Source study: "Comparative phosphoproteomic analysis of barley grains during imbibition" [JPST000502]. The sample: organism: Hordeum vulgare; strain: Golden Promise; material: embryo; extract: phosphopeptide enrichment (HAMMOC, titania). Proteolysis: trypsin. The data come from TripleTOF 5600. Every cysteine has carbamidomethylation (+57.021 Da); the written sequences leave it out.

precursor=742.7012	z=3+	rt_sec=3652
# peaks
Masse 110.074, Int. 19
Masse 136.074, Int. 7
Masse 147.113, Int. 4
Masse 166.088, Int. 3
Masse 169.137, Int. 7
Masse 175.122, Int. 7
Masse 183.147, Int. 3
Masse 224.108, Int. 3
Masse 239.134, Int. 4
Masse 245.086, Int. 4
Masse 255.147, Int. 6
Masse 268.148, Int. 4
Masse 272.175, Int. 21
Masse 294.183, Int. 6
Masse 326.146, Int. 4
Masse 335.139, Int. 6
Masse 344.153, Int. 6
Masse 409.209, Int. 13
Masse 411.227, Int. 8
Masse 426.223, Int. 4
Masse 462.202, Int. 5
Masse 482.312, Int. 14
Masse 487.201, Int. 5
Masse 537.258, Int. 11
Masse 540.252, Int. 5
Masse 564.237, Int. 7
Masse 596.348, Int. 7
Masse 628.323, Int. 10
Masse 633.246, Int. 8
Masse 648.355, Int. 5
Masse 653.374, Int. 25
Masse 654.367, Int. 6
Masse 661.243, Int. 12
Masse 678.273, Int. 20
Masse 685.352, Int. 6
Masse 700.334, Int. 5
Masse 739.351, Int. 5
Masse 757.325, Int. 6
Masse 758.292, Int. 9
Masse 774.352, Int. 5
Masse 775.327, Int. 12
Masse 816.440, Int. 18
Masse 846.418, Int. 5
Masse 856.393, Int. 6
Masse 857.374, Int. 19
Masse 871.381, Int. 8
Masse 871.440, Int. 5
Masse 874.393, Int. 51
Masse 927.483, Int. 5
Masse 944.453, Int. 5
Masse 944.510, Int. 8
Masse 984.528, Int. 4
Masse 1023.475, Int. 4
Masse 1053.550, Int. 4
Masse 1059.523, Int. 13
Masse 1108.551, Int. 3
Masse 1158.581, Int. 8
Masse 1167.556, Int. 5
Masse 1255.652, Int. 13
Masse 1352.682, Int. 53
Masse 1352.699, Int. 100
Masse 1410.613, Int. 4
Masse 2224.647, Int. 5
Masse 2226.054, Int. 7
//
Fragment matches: 175.122 = y1 +R | 272.175 = y2 +P | 482.312 = y4 +PI | 596.348 = y5 +N | 653.374 = y6 +G | 816.440 = y7 +Y | 944.510 = y8 +Q | 1059.523 = y9 +D | 1158.581 = y10 +V | 1255.652 = y11 +P | 628.323 = y11^2 | 1352.699 = y12 +P | 564.237 = b5 | 678.273 = b6 +N | 775.327 = b7 +P | 874.393 = b8 +V | 1167.556 = b11 +PPV | 255.147 = y2-NH3 | 927.483 = y8-NH3 | 661.243 = b6-NH3 | 757.325 = b7-H2O | 758.292 = b7-NH3 | 856.393 = b8-H2O | 857.374 = b8-NH3 | 294.183 = internal PVP | 409.209 = internal PPVD | 700.334 = internal PPVDQY | 136.074 = Y immonium
Call: VDEYGNPVPPVDQYGNPIPR
Reliability: near certain, 99%
Matched intensity: 63% | Precursor neutral mass: 2225.082 Da | Residues whose order the peaks leave open: V1-G5, P17-I18